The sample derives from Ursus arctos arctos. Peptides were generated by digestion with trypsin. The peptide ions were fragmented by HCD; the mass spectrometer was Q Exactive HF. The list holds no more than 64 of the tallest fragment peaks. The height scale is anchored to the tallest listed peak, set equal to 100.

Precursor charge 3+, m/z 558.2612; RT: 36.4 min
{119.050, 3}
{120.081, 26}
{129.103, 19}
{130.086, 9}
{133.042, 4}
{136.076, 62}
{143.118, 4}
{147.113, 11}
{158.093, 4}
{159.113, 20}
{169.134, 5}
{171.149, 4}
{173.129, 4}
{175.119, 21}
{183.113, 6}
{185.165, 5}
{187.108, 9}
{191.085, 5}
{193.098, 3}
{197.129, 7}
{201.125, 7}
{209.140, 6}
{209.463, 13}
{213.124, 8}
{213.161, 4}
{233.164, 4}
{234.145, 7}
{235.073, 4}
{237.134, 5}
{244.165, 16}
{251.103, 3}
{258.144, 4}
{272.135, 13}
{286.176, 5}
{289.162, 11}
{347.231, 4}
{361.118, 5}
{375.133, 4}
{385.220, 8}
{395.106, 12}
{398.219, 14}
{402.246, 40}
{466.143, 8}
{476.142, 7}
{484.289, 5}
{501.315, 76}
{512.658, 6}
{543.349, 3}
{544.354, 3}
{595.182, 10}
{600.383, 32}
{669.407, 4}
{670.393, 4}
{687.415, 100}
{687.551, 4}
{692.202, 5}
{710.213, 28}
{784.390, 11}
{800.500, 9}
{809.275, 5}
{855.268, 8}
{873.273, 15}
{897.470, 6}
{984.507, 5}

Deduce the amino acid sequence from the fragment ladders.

Precursor m/z 558.2612 at 3+ works out to 1671.762 Da neutral mass.

y series | from C-terminus | start H2O + H+ (19.018):
y1 175.119: +156.101 = R
y2 289.162: +114.043 = N
y3 402.246: +113.084 = L/I
y4 501.315: +99.069 = V
y5 600.383: +99.068 = V
y6 687.415: +87.032 = S
y7 800.500: +113.085 = L/I
Last y ion to MH+: 872.27 = an unassigned stretch

From a start of one proton (1.007), the b ions read from the N-terminal end:
b2 235.073: +234.066 = a gap that may be M(+15.99) + S (this step gives no order)
b3 395.106: +160.033 = C(+57.02)
b4 466.143: +71.037 = A
b5 595.182: +129.039 = E
b6 710.213: +115.031 = D
b7 873.273: +163.060 = Y

From these steps alone: <gap 234.066>C(+57.02)AEDYLSVVLNR. L stands for leucine or isoleucine, which have the same mass.

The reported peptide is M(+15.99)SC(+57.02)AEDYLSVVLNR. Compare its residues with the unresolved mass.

M(+15.99)S weighs 234.067, for the gap of 234.066.
Whole peptide: calculated 1671.760 Da, measured 1671.762.

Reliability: very strong, 99%
Peak identities: 133.042 [imm(C(cam))] | 136.076 [imm(Y)] | 158.093 [y1-17] | 159.113 [internal SV-28] | 173.129 [internal LS-28] | 175.119 [y1] | 183.113 [internal LS-18] | 185.165 [internal VL-28] | 187.108 [internal SV] | 201.125 [internal LS] | 213.161 [internal VL] | 235.073 [b2] | 272.135 [y2-17] | 286.176 [internal SVV] | 289.162 [y2] | 361.118 [internal C(+57.02)AE] | 385.220 [y3-17] | 395.106 [b3] | 402.246 [y3] | 466.143 [b4] | 476.142 [internal C(+57.02)AED] | 484.289 [y4-17] | 501.315 [y4] | 595.182 [b5] | 600.383 [y5] | 669.407 [y6-18] | 670.393 [y6-17] | 687.415 [y6] | 692.202 [b6-18] | 710.213 [b6] | 800.500 [y7] | 809.275 [b7-64] | 855.268 [b7-18] | 873.273 [b7]